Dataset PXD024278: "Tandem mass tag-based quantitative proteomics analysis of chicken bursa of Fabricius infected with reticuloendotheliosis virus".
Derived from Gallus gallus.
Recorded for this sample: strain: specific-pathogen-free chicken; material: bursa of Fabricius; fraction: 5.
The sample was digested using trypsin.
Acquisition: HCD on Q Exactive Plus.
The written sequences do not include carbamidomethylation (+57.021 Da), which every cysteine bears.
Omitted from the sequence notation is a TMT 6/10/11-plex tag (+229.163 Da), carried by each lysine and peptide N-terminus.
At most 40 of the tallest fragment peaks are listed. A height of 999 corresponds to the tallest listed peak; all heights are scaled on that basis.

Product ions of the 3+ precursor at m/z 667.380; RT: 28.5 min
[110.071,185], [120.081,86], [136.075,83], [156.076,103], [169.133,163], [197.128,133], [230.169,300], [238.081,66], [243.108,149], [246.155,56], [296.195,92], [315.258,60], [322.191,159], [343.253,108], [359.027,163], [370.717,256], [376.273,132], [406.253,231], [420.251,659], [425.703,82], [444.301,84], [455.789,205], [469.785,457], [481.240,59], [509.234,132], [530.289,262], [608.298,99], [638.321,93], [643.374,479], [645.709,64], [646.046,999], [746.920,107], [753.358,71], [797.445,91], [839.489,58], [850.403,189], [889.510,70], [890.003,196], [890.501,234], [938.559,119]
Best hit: YHLPVVIVPDGPAAVSH (prob. 0.99)
Elemental formula: C91[13C]4H147N22[15N]O24 | Backbone bonds with an ion: 10 of 16 | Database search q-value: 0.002
Fragment ions:
156.076	y1 +H
243.108	y2 +S
638.321	y7
753.358	y8 +D
850.403	y9 +P
425.703	y9++
530.289	b2 +YH
643.374	b3 +L
322.191	b3++
370.717	b4++ +P
839.489	b5 +V
420.251	b5++
938.559	b6 +V
469.785	b6++
169.133	PV-CO internal
197.128	PV internal
296.195	PVV internal
509.234	PDGPAA internal
110.071	imm(H)
136.075	imm(Y)
230.169	cleaved tag